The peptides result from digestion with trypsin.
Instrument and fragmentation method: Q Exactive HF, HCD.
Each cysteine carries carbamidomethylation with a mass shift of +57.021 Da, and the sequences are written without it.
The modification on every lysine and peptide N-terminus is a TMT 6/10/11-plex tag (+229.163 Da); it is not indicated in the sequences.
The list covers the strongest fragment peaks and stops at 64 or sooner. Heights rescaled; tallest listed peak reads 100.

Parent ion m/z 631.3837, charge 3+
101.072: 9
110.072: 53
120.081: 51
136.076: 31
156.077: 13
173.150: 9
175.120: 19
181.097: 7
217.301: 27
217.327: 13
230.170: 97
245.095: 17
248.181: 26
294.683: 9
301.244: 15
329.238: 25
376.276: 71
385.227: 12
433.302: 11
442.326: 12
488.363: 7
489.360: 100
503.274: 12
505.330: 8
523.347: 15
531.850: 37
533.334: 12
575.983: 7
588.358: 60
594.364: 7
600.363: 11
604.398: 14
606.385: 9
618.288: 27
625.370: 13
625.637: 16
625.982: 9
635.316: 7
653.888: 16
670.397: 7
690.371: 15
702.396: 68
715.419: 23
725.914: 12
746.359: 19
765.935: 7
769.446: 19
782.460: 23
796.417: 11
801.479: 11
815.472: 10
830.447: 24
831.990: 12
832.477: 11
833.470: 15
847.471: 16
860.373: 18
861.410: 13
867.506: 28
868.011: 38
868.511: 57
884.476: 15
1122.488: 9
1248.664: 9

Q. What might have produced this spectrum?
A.
1. VLSADDKTN(deam)IK (confidence 0.99)

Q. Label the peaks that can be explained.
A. y1 at 376.28 | y2 at 489.36 | y5++ at 531.85 | y9++ at 725.91 | y10++ at 782.46 | b1 at 329.24 | b2 at 442.33 | b5 at 715.42 | b6 at 830.45 | b7++ at 594.36 | b9++ at 702.40 | a1 at 301.24 | whole tag at 230.17

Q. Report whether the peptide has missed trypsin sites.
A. Yes, 1: after K7.